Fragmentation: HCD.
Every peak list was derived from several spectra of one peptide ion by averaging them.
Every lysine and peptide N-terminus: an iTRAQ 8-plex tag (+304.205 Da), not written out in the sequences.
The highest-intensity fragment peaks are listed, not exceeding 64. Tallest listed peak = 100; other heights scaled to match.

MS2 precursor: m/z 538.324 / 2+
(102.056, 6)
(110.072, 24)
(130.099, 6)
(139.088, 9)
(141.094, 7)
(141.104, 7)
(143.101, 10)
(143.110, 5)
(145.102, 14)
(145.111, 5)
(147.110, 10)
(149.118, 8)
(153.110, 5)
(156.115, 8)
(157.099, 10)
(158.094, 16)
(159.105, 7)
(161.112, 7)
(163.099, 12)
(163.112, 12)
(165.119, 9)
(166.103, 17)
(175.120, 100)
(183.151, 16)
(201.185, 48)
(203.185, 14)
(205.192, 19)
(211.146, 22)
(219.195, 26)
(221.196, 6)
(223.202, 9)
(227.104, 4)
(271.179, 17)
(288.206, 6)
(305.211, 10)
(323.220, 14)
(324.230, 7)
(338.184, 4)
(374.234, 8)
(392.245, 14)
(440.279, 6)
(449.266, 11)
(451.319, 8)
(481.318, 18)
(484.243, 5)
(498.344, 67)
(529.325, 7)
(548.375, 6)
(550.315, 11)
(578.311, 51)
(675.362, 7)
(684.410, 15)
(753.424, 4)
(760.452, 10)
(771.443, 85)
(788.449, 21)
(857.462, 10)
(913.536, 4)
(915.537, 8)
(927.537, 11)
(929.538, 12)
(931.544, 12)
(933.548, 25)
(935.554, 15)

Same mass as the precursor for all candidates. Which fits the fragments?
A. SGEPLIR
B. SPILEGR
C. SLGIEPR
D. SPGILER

SGEPLIR, choice A. Matched b and y ions per candidate: 9 for A, 3 for B, 3 for C and 3 for D.

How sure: 0.99
Labelled peaks: 175.120: y1+, 288.206: y2+, 498.344: y4+, 684.410: y6+, 392.245: b1+, 449.266: b2+, 578.311: b3+, 675.362: b4+, 788.449: b5+, 158.094: y1-NH3+, 271.179: y2-NH3+, 481.318: y4-NH3+, 550.315: a3+, 760.452: a5+, 529.325: p-H2O++, 324.230: internal PLI, 102.056: imm E, 305.211: cleaved tag